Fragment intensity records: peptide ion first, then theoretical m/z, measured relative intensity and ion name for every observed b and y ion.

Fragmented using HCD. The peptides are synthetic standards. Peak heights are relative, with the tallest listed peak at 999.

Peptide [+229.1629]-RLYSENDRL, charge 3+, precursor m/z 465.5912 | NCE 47
132.102	140	y1
193.639	999	b1^2+
250.181	90	b2^2+
288.203	899	y2
331.713	120	b3^2+
375.229	200	b4^2+
386.271	170	b1
403.230	120	y3
439.750	390	b5^2+
496.772	260	b6^2+
499.355	30	b2
517.273	290	y4
554.285	280	b7^2+
646.315	80	y5
662.419	20	b3
733.348	190	y6
749.451	30	b4
878.493	60	b5
896.411	160	y7
992.536	20	b6
1009.495	40	y8
1107.563	20	b7

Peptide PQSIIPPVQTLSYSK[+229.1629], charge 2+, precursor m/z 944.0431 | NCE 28
226.119	360	b2
313.151	320	b3
376.276	110	y1
426.235	749	b4
463.308	70	y2
539.319	519	b5
626.371	60	y3
636.372	80	b6
674.887	999	y10^2+
713.403	90	y4
731.429	50	y11^2+
826.487	20	y5
832.493	20	b8
927.535	60	y6
1055.593	60	y7
1251.715	60	y9
1348.767	799	y10
1461.851	40	y11

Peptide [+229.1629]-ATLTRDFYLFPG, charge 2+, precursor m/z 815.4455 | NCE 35
173.092	999	y2
301.207	100	b1
320.160	170	y3
402.255	50	b2
444.261	320	b6^2+
515.339	60	b3
517.795	100	b7^2+
599.327	480	b8^2+
616.387	50	b4
655.869	759	b9^2+
729.403	659	b10^2+
772.488	20	b5
777.930	60	b11^2+
887.515	60	b6
1014.504	20	y8
1034.583	40	b7
1115.552	30	y9
1197.646	150	b8
1228.636	40	y10
1310.731	230	b9
1329.684	110	y11
1457.799	170	b10

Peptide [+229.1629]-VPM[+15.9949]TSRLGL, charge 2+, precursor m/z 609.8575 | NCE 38
132.102	30	y1
189.123	50	y2
302.207	20	y3
329.239	999	b1
445.742	50	y8^2+
458.309	20	y4
459.257	50	b6^2+
544.310	20	b8^2+
545.341	190	y5
573.327	30	b3
646.388	70	y6
674.374	20	b4
793.424	10	y7
890.476	220	y8

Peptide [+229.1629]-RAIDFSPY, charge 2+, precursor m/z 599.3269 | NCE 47
182.081	40	y1
279.134	529	y2
343.213	999	b4^2+
366.166	20	y3
386.271	140	b1
416.748	20	b5^2+
457.308	80	b2
460.264	10	b6^2+
570.393	80	b3
685.419	370	b4
832.488	30	b5

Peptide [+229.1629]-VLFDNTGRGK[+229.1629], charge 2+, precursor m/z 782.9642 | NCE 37
329.239	999	b1
376.276	300	y1
431.259	589	y6^2+
433.297	310	y2
442.323	450	b2
562.307	40	y8^2+
566.819	50	b8^2+
589.391	180	b3
618.849	60	y9^2+
646.420	80	y4
704.418	629	b4
747.467	80	y5
818.461	80	b5
861.510	659	y6
919.509	30	b6
976.530	170	b7
1123.606	200	y8
1132.631	30	b8
1236.690	380	y9

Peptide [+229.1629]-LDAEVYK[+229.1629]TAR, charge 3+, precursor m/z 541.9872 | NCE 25
175.119	579	y1
246.156	30	y2
343.254	90	b1
347.204	40	y3
352.734	30	y4^2+
434.266	60	y5^2+
458.281	619	b2
483.800	969	y6^2+
529.318	60	b3
548.322	20	y7^2+
583.840	999	y8^2+
639.379	220	b7^2+
641.354	130	y9^2+
658.361	330	b4
689.903	120	b8^2+
725.421	529	b9^2+
757.429	70	b5

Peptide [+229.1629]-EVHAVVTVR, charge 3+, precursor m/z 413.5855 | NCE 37
175.119	270	y1
274.187	30	y2
298.174	500	b3^2+
333.692	110	b4^2+
359.213	699	b1
375.235	140	y3
383.226	30	b5^2+
391.238	20	y7^2+
458.281	999	b2
474.303	350	y4
573.372	290	y5
595.340	160	b3
644.409	290	y6
666.377	30	b4
765.446	10	b5
781.468	20	y7

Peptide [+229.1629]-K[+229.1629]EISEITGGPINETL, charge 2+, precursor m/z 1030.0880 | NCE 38
132.102	50	y1
233.150	110	y2
587.428	180	b1
630.384	210	b7^2+
658.895	310	b8^2+
686.372	30	y6
687.406	999	b9^2+
716.471	240	b2
735.932	130	b10^2+
792.474	70	b11^2+
829.555	140	b3
849.496	50	b12^2+
914.017	20	b13^2+
916.587	100	b4
1045.629	350	b5
1158.714	160	b6
1259.761	70	b7
1316.783	70	b8
1373.804	150	b9

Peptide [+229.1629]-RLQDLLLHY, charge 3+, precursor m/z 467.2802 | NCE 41
182.081	20	y1
193.639	20	b1^2+
314.211	20	b3^2+
319.140	70	y2
371.724	999	b4^2+
386.271	20	b1
428.266	300	b5^2+
484.808	200	b6^2+
499.355	20	b2
541.350	30	b7^2+
627.414	10	b3
742.441	260	b4
855.525	180	b5
968.609	130	b6
1081.693	10	b7